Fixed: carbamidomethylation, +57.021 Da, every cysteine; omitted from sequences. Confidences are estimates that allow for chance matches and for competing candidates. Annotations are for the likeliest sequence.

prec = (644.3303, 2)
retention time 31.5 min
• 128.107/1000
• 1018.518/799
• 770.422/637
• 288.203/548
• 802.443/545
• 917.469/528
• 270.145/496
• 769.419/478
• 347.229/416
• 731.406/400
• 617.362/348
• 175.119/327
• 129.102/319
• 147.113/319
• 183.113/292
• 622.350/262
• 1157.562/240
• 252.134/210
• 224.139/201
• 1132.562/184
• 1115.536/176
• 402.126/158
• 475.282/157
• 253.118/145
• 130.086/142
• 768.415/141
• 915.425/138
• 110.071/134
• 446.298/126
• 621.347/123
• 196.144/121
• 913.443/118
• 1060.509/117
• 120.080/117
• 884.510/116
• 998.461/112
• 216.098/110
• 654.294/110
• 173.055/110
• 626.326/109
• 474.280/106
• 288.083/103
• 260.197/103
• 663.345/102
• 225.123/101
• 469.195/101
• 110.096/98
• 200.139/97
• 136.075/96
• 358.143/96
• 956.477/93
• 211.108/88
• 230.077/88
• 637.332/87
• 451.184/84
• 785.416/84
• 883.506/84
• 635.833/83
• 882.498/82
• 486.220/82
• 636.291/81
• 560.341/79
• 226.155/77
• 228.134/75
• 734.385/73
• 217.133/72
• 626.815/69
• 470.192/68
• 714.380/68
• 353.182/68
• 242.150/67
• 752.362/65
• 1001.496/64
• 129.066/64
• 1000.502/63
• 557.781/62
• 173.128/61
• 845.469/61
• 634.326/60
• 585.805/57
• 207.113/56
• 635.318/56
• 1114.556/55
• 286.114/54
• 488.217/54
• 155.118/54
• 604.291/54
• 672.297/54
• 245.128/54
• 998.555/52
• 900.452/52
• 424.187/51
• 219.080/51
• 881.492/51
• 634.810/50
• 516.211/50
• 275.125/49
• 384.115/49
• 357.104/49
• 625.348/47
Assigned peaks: y1 +K at 147.11 | y2 +I at 260.20 | y3 +S at 347.23 | y4 +V at 446.30 | y5 +N at 560.34 | y6 +G at 617.36 | y7 +N at 731.41 | y8 +A at 802.44 | y9 +D at 917.47 | y10 +T at 1018.52 | y11 +N at 1132.56 | b2 +[Acetyl]-LN at 270.15 | b4 +TD at 486.22 | y1-H2O at 129.10 | y1-NH3 at 130.09 | y7-NH3 at 714.38 | y8-NH3 at 785.42 | y9-NH3 at 900.45 | y10-H2O at 1000.50 | y10-NH3 at 1001.50 | y11-H2O at 1114.56 | y11-NH3 at 1115.54 | y11-H2O^2 at 557.78 | b2-H2O at 252.13 | b2-NH3 at 253.12 | b3-H2O at 353.18 | b4-NH3 at 469.20 | a1 at 128.11 | a2 at 242.15 | int NT at 216.10 | int NGN at 286.11
Candidate: [Acetyl]-LNTDANGNVSIK - 0.35

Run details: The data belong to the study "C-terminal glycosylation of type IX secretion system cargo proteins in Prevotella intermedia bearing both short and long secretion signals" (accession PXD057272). Sampled organism(s): Prevotella intermedia ATCC 25611 = DSM 20706. The protein sample was treated with trypsin for digestion. Tandem mass spectra were obtained on Orbitrap Fusion Lumos.